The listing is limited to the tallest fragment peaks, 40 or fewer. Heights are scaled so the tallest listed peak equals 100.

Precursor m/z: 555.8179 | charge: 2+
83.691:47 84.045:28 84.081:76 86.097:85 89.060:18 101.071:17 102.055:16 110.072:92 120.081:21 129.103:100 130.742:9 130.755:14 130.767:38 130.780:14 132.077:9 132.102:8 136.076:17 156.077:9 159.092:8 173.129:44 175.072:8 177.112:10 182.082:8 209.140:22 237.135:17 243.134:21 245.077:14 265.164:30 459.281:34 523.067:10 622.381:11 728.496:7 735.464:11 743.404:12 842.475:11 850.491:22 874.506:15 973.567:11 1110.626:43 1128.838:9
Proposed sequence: HVRTKLDEL
Match confidence: 99%
PTMs: none; Formula: C48H83N15O15; Bonds covered: 6 of 8; Precursor neutral mass: 1109.621 Da; Residues the ladder does not order: R3-K5
Interpreted peaks: immonium E-H2O at 84.045, immonium K-NH3 at 84.081, immonium L/I at 86.097, immonium E at 102.055, immonium H at 110.072, y1 at 132.102, a2 at 209.140, b2 at 237.135, y2-H2O at 243.134, b5 at 622.381, b6 at 735.464, b7 at 850.491, y7 at 874.506, y8 at 973.567, prec at 1110.626

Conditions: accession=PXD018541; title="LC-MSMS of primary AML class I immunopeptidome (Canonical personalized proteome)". The material is from Homo sapiens. Conditions of this sample: material: leukemic blasts; clinical group: acute myeloid leukemia; extract: MHC class I peptides. Note that the peptides were measured with no protease digestion. Data were collected on Q Exactive HF.